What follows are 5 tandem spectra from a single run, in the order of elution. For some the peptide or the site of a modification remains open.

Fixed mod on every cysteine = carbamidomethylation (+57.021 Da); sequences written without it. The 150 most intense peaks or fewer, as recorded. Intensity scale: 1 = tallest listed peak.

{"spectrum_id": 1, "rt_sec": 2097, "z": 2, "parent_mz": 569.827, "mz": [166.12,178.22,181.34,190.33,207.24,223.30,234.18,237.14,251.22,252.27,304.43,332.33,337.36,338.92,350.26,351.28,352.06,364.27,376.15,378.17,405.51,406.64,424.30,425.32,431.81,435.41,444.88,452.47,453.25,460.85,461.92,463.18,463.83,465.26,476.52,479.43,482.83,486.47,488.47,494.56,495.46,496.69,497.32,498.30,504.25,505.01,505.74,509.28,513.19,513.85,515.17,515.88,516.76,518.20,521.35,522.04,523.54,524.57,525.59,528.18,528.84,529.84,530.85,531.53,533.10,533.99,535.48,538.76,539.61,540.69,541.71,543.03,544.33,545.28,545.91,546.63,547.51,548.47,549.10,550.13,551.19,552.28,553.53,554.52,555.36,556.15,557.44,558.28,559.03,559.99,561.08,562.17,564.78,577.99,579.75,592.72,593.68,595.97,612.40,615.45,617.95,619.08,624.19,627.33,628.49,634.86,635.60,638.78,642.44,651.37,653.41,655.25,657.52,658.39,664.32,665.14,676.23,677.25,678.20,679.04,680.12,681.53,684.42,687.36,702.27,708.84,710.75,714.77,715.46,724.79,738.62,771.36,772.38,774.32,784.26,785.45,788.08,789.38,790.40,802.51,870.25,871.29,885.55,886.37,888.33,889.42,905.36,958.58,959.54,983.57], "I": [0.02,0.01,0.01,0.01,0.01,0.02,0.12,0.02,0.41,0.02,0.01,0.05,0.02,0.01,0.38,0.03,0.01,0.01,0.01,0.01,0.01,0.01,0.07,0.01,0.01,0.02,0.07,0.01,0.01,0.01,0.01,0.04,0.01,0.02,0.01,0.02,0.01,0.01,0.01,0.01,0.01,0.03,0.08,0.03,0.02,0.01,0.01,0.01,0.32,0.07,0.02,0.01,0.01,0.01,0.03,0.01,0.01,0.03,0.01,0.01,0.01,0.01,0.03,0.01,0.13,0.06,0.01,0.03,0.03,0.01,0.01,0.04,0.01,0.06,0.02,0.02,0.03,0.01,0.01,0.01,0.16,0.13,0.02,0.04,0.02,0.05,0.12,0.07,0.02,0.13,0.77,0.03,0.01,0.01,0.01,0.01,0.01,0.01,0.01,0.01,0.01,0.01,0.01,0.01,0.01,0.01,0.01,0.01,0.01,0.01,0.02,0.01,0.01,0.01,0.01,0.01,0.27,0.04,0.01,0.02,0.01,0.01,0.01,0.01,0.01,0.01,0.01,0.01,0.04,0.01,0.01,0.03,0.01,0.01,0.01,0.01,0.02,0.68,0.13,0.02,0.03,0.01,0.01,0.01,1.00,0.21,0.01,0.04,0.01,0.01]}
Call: IHVIDHSGVR(+6.02)
Est. probability: 99%
PTMs: a heavy SILAC label on R10 | Backbone bonds with an ion: 7 of 9
Fragment annotation:
mz,ion
888.33,y8
789.38,y7
251.22,b2
350.26,b3
513.19,y9^2+
676.23,y6
889.42,y8 isotope
790.40,y7 isotope
444.88,y8^2+
424.30,y4
332.33,b3-H2O
715.46,b6
958.58,b9
463.18,b4
677.25,y6 isotope
351.28,b3 isotope
771.36,y7-H2O
802.51,b7
425.32,y4 isotope
959.54,b9 isotope
772.38,y7-H2O isotope

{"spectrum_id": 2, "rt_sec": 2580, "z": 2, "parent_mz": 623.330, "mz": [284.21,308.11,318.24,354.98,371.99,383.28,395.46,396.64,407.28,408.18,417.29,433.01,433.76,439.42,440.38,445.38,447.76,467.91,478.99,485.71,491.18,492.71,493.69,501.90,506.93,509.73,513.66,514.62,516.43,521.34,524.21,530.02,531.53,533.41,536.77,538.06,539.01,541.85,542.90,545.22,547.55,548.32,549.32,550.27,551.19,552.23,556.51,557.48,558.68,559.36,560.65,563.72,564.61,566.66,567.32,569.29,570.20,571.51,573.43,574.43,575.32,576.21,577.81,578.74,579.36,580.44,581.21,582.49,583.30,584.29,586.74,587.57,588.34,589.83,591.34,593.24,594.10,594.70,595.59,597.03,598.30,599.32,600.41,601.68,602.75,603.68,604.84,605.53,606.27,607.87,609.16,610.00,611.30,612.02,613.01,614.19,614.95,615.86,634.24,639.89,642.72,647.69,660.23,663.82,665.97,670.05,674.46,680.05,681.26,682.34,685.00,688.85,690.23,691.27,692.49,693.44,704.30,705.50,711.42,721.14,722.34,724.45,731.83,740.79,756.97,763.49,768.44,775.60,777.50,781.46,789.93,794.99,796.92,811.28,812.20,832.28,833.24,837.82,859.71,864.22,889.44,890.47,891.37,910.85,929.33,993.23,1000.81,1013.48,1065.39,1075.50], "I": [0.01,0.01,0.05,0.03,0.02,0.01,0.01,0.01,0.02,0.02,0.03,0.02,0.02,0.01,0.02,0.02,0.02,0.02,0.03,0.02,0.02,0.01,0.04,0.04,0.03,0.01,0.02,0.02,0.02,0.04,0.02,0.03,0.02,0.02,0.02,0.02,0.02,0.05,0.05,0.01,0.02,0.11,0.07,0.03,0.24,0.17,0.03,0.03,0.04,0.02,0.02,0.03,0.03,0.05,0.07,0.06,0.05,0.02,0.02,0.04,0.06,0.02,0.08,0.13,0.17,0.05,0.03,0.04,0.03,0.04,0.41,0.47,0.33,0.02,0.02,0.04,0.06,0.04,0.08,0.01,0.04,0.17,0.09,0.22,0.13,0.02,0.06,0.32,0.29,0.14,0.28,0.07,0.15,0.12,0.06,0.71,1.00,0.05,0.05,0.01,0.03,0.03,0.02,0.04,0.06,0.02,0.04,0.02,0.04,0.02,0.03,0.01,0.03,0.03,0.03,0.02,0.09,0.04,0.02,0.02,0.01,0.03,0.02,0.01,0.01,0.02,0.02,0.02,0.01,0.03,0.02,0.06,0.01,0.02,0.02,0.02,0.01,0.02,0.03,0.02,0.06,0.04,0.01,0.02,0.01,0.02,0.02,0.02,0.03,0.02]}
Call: ENLGQGVMVHR(+6.02)
Est. probability: 80%
Fragment annotation:
mz,ion
614.19,precursor-H2O^2+
599.32,b6
548.32,y4
704.30,y6
889.44,y8
318.24,y2
705.50,y6 isotope
890.47,y8 isotope
417.29,y3

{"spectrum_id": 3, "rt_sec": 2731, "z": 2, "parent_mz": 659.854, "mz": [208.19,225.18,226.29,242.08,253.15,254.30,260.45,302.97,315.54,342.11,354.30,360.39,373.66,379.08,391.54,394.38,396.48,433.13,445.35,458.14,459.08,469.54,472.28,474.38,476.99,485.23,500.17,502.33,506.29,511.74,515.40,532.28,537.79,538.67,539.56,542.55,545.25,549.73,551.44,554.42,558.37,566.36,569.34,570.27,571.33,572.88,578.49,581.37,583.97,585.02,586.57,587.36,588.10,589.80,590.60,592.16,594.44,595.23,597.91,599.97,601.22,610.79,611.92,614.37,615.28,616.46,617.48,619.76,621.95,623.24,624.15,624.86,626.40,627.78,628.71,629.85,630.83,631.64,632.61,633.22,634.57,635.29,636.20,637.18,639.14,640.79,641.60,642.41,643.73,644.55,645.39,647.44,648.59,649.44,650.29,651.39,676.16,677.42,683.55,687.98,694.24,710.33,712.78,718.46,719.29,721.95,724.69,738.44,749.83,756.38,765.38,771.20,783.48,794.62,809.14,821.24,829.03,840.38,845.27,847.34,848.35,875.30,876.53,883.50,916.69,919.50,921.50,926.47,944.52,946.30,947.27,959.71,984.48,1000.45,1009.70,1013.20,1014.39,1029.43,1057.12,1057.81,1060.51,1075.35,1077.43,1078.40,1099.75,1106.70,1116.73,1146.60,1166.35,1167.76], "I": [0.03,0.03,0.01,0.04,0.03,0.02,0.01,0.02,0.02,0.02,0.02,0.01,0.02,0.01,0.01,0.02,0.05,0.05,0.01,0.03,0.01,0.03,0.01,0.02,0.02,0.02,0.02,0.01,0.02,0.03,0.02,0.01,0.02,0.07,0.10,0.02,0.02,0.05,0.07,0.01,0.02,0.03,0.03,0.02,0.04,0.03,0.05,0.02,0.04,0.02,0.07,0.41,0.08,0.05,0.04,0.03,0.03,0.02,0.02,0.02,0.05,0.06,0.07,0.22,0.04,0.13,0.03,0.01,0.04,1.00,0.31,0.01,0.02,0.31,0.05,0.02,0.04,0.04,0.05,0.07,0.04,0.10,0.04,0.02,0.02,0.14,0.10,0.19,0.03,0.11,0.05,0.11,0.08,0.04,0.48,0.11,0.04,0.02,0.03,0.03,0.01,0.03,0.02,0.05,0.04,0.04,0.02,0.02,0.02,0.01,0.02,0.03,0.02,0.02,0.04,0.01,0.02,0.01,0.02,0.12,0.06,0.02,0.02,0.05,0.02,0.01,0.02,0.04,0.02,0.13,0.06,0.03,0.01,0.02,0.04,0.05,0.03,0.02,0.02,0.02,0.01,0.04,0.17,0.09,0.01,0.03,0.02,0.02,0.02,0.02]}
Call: LQMVEM(+15.99)PLAHK(+6.02)
Est. probability: 60%
Alternatives: LQMVEMP(+15.99)LAHK(+6.02), probability 10%; LQMVEMPLAH(+15.99)K(+6.02), probability 10%
The fragments leave the site open.
Fragment annotation, taking the likeliest candidate:
mz,ion
1077.43,y9
946.30,y8
847.34,y7
539.56,y9^2+
1078.40,y9 isotope
947.27,y8 isotope
848.35,y7 isotope
601.22,b5
718.46,y6
242.08,b2
571.33,y5
225.18,b2-NH3
845.27,b7
1029.43,b9

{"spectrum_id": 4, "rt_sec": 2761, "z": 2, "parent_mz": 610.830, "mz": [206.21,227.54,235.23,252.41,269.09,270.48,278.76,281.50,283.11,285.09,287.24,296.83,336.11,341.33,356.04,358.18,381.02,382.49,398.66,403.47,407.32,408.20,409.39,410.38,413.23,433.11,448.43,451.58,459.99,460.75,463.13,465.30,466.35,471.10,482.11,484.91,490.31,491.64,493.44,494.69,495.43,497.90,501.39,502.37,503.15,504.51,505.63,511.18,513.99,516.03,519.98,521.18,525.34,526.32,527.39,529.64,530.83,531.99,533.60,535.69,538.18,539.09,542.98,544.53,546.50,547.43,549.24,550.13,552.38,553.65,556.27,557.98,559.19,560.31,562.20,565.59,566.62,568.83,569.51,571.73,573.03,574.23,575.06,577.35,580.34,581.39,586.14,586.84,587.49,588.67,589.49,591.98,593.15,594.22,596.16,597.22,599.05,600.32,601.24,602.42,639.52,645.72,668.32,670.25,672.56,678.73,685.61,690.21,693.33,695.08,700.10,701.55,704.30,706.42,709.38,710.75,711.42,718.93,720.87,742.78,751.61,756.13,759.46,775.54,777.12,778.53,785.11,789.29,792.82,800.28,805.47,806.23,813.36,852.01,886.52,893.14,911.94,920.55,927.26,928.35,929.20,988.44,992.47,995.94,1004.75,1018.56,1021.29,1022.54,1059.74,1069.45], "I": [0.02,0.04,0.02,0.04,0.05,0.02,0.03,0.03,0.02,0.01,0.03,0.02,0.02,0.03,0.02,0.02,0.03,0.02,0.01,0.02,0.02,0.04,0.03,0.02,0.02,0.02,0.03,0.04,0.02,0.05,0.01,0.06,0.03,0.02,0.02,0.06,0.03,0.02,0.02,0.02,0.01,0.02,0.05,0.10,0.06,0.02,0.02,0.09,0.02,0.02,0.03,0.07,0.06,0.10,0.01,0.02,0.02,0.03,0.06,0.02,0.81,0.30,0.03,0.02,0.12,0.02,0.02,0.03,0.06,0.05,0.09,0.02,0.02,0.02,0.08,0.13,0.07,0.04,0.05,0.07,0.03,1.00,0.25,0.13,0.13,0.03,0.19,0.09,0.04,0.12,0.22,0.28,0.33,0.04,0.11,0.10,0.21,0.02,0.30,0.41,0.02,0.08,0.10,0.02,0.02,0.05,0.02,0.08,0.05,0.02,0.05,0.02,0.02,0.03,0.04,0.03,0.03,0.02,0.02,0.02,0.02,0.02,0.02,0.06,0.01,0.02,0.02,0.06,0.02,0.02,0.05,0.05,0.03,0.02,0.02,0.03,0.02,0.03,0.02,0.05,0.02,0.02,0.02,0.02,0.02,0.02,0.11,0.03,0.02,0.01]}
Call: AQSEHFINLR(+6.02)
Est. probability: 70%
Fragment annotation:
mz,ion
502.37,y8-H2O^2+
668.32,y5
511.18,y8^2+
805.47,y6
269.09,b3-H2O
408.20,y3
287.24,b3
813.36,b7

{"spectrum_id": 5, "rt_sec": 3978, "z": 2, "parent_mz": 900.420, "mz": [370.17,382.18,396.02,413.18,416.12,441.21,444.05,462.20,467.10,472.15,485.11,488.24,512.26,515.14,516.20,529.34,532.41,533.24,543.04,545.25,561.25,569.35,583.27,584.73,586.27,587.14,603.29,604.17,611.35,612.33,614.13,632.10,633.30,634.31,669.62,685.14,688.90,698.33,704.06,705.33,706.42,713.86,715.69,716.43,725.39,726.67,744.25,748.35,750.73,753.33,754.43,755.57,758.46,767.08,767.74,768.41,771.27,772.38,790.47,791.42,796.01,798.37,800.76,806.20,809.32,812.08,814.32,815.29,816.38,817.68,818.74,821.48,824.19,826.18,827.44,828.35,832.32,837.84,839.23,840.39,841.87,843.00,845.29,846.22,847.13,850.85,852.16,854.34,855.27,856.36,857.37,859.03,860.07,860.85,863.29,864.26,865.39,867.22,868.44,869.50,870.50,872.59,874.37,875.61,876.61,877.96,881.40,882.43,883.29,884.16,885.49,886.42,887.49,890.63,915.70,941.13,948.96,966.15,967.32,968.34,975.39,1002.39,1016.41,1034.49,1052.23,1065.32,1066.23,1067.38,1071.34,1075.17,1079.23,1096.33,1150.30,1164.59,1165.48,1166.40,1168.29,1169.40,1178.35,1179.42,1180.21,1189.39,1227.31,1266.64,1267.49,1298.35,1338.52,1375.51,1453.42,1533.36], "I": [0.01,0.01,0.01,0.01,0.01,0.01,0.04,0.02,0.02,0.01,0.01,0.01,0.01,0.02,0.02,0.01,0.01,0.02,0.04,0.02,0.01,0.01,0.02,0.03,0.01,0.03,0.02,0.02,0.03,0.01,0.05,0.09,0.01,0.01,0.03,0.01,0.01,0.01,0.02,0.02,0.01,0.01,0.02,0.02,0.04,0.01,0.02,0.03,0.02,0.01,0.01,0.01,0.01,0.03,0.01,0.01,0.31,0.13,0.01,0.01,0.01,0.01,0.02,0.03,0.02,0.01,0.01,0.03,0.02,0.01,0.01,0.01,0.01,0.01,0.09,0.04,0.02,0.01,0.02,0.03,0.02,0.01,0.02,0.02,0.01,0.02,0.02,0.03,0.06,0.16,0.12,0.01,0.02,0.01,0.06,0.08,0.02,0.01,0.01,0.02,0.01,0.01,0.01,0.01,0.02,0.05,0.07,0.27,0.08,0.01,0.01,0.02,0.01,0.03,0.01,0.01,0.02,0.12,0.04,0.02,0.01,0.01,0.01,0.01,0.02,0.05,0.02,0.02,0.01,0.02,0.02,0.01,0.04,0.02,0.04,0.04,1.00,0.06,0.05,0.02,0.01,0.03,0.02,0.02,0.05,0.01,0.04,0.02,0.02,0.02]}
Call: AGAFDAVPCYHWSAGGK(+6.02)
Est. probability: 99%
PTMs: a heavy SILAC label on K17 | Backbone bonds with an ion: 7 of 16
Fragment annotation:
mz,ion
1168.29,y10
856.36,y16-H2O^2+ or y16-NH3^2+
827.44,y15-H2O^2+
632.10,b7
1169.40,y10 isotope
614.13,b7-H2O
1267.49,y11
1150.30,y10-H2O
1338.52,y12
444.05,b5-H2O
748.35,y7
611.35,y6
1189.39,b11
584.73,y10^2+
462.20,b5
515.14,b6-H2O
1375.51,b12
800.76,y14^2+
533.24,b6
612.33,y6 isotope
633.30,b7 isotope

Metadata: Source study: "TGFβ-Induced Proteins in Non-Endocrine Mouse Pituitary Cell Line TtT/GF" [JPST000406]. The origin of the sample is Mus musculus. The study asks which proteins are induced by TGFβ in the mouse pituitary cell line TtT/GF, which has folliculostellate and pericyte-like properties. SILAC was used: vehicle-treated cells in light medium were mixed with heavy-labelled cells treated with TGFβ or with the TGFβ receptor I inhibitor SB431542, in three experiments, with fractionated samples measured twice. Sample details: strain: TtT/GF; material: cultured cells; silac mix: vehicle (light) and SB431542 TGFβ receptor I inhibitor (heavy); fraction: fraction 16. Peptides were produced with trypsin as the protease. The peptides were measured on LTQ Orbitrap. Fragment tolerance: 0.5 m/z.